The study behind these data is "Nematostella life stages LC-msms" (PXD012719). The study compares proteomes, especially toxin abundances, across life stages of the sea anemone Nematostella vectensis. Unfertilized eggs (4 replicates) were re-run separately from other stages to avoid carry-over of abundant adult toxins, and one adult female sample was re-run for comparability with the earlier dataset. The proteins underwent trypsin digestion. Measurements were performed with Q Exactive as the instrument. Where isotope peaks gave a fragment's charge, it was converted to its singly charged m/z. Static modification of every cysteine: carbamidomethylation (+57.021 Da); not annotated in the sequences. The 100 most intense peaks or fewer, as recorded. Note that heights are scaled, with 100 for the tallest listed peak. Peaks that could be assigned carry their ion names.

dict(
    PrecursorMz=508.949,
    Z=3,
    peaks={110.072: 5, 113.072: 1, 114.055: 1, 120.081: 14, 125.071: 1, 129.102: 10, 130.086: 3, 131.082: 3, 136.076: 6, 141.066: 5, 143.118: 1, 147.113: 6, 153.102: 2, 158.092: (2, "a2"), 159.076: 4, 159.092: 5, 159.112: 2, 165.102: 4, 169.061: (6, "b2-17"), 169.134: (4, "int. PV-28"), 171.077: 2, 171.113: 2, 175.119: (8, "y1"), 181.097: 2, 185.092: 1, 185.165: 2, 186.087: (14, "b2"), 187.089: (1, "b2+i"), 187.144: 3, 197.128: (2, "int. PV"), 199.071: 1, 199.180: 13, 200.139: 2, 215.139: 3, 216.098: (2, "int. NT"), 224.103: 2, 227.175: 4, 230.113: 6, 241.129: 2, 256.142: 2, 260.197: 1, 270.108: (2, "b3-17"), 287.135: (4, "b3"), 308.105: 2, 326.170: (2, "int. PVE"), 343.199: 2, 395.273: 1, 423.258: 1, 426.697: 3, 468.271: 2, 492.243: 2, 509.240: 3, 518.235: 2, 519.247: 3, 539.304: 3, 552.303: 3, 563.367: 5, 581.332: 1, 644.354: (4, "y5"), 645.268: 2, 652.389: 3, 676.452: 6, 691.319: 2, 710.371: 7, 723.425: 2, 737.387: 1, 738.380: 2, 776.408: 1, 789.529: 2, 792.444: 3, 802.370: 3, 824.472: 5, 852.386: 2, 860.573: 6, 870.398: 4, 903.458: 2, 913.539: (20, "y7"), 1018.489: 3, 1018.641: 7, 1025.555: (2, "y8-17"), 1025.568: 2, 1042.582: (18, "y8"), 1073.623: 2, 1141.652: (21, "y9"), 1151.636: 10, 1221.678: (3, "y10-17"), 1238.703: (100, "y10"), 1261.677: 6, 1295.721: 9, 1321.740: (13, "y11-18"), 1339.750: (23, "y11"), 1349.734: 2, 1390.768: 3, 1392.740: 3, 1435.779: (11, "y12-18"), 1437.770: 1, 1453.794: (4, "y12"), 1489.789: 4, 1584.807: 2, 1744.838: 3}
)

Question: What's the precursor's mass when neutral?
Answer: The expression (m/z − 1.00728) × 3 evaluates to 1523.825 Da.

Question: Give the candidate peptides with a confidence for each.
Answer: ANTPVELRPMQIR 99%

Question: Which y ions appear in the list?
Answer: y1, y5, y7, y8, y9, y10, y11 and y12.